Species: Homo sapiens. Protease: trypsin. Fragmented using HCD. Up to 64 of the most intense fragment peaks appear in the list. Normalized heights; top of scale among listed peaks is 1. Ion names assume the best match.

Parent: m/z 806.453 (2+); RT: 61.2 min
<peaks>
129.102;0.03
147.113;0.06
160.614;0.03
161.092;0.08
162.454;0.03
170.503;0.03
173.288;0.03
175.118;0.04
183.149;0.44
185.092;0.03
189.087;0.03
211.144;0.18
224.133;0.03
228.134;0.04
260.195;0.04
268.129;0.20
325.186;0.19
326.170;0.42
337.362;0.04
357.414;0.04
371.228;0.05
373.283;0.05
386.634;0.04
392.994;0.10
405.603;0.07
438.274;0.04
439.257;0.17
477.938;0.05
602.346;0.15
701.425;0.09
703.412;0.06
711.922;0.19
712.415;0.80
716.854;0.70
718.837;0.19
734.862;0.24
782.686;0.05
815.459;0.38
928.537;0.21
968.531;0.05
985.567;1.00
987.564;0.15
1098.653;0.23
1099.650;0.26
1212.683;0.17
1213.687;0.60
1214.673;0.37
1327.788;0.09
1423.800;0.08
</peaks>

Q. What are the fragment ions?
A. 147.113 [y1], 260.195 [y2], 373.283 [y3], 602.346 [y5], 701.425 [y6], 815.459 [y7], 928.537 [y8], 985.567 [y9], 1098.653 [y10], 1213.687 [y11], 1423.800 [y13], 712.415 [y13 2+], 189.087 [b2], 129.102 [y1-H2O], 968.531 [y9-NH3], 703.412 [y13-H2O 2+], 268.129 [b3-H2O], 161.092 [a2], 183.149 [PI-CO internal], 185.092 [SP internal], 211.144 [PI internal], 228.134 [LN internal], 326.170 [PIN[Deamidated] internal], 439.257 [PIN[Deamidated]L internal], 1099.650 [y10 M+1]

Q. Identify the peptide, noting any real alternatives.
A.
- TSPIN[Deamidated]LGLNVNDLLK | high

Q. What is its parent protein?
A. Protein Tob1 (TOB1, P50616), residues 204 to 218.